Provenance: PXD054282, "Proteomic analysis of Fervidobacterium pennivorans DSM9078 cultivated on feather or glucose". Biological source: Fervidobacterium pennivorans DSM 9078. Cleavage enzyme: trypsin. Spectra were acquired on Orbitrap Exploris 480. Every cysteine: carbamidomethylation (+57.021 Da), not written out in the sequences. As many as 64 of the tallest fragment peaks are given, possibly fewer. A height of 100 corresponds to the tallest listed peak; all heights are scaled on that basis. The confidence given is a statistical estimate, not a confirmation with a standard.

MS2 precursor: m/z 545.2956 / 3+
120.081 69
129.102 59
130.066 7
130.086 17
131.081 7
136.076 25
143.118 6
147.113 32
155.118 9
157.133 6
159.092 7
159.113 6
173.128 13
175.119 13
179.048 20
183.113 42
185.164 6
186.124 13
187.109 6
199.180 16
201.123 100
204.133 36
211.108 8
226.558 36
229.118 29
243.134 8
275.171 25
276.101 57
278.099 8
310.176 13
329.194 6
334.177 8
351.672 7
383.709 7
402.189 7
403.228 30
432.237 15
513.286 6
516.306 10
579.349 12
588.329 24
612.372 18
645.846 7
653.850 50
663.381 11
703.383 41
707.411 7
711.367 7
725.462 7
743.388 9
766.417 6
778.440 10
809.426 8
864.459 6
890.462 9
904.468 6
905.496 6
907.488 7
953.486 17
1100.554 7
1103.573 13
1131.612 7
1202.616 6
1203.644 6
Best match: EVVMNRLEFLGAAGK
Probability correct: 99%
Modifications: none | Calculated mass: 1632.8658 Da | Intensity explained: 55% | Backbone bonds with an ion: 8 of 14 | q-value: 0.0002 | From protein: Fructose-1,6-bisphosphate aldolase, class II (Ferpe_0489, H9UAT4) | Location: 296-310 | Protein's organism: Fervidobacterium pennivorans | Precursor neutral mass: 1632.865 Da | Order taken from the database: E1-V2, N5-E8, F9-L10, G11-A12
Marked peaks: a2 = 201.123, imm. F = 120.081, y1-H2O = 129.102, y12++ = 653.850, y13++ = 703.383, y2 = 204.133, y1 = 147.113, y5 = 403.228, b2 = 229.118, y3 = 275.171, y11++ = 588.329, b8-H2O = 953.486, y1-NH3 = 130.086, y2-H2O = 186.124, b3-H2O = 310.176, y7 = 663.381, b2-H2O = 211.108, internal-LE = 243.134, b9-H2O = 1100.554, internal-MNR = 402.189, y2-NH3 = 187.109
Another precursor seems to contribute: KAVIAELEAQGYLVK [z=3] - y5 = 579.349, b6 = 612.372, y6 = 707.411, y7 = 778.440, y8 = 907.488